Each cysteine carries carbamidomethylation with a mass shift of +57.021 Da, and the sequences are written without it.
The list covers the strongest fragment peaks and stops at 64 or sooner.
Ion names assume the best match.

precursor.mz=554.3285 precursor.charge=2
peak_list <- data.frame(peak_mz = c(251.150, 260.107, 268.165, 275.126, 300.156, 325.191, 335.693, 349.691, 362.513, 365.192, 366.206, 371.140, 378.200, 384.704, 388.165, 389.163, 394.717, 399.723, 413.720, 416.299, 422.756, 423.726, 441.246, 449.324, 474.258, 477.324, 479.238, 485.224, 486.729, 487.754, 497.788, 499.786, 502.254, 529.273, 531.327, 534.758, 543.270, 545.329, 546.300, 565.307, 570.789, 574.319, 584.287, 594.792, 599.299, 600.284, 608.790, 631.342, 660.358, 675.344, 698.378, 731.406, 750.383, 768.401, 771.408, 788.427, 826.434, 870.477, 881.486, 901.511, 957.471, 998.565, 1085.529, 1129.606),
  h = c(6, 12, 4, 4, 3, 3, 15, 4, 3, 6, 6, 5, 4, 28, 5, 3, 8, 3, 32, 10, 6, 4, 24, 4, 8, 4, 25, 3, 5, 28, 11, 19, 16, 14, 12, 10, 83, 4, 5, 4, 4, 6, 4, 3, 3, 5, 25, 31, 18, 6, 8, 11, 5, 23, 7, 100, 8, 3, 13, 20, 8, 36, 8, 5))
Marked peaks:
y4+ 378.200
y6+ 574.319
y7+ 631.342
y8+ 768.401
y8++ 384.704
y9+ 881.486
y9++ 441.246
y10++ 497.788
b4+ 477.324
y8-H2O+ 750.383
a4+ 449.324
parent-H2O++ 545.329
Best match: ILLHGPVGSSK - secure, 99%
Modifications: none
Molecular formula: C50H86N14O14
Calculated monoisotopic mass: 1106.6448 Da
Error: -2.1 ppm
Backbone bonds with an ion: 6 of 10
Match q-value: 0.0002
Organism: Myxococcus xanthus
Precursor neutral mass: 1106.642 Da
Specificity: one end was not made by the enzyme
Order not fixed by the main ion series: P6-V7, G8-K11

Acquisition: The material is from Myxococcus xanthus DK 1622. Conditions of this sample: strain: DK1622 background; material: cells. Digestion was done with trypsin. Spectra were recorded on Orbitrap Exploris 480 using HCD fragmentation.